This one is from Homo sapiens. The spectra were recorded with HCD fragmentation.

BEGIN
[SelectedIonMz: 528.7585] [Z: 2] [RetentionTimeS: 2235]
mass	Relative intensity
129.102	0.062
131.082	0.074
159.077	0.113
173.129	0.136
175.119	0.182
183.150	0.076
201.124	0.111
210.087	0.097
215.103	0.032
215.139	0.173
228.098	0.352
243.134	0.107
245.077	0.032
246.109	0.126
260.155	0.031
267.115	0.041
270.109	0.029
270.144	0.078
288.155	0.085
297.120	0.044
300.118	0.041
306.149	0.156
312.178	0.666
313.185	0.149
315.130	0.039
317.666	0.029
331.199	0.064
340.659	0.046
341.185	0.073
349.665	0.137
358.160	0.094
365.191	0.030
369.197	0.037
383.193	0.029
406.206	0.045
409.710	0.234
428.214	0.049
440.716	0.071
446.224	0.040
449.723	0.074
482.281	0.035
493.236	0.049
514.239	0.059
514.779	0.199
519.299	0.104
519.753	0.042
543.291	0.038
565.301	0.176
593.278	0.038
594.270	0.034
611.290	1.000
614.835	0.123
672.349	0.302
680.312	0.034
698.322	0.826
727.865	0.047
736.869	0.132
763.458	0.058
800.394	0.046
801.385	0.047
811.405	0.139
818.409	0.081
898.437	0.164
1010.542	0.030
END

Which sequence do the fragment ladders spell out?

With m/z 528.7585 and charge 2+, the precursor has a neutral mass of 1055.502 Da.

y ladder (C-terminus first), start = water + proton (19.018):
y1 175.119: +156.101 = R
y2 312.178: +137.059 = H
y4 514.239: +202.061 = a gap that fits A + M, or D + S (order open)
y5 611.290: +97.051 = P
y6 698.322: +87.032 = S
y7 811.405: +113.083 = L/I
y8 898.437: +87.032 = S
Last y -> MH+ (whole peptide): 158.07 = a gap that fits A + S, or G + T (order open)

b series, read from the N-terminus, beginning at a proton (1.007):
b2 159.077: +158.070 = a gap that fits A + S, or G + T (order open)
b3 246.109: +87.032 = S
b5 446.224: +200.115 = a gap that fits L/I + S, or T + V (order open)

The steps fix [gap 158.070]SLSP[gap 202.061]HR, where a mass stands for residues that they leave open. Read L as L or I.

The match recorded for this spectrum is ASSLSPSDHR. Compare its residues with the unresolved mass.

158.070: AS, 158.069 by calculation
202.061: SD, 202.059 by calculation
Peptide mass: 1055.500 Da (calculated).

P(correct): 0.99
Ion assignments: {"131.082": "a(2)", "159.077": "b(2)", "173.129": "int SL-CO", "175.119": "y(1)", "201.124": "int SL", "228.098": "b(3)-H2O", "246.109": "b(3)", "270.144": "int SSL-H2O", "288.155": "int SSL", "300.118": "int PSD", "306.149": "y(5)^2", "312.178": "y(2)", "340.659": "y(6)-H2O^2", "341.185": "b(4)-H2O", "349.665": "y(6)^2", "406.206": "y(7)^2", "428.214": "b(5)-H2O", "440.716": "y(8)-H2O^2", "446.224": "b(5)", "449.723": "y(8)^2", "493.236": "y(9)^2", "514.239": "y(4)", "519.753": "parent-H2O^2", "593.278": "y(5)-H2O", "611.290": "y(5)", "680.312": "y(6)-H2O", "698.322": "y(6)", "811.405": "y(7)", "898.437": "y(8)"}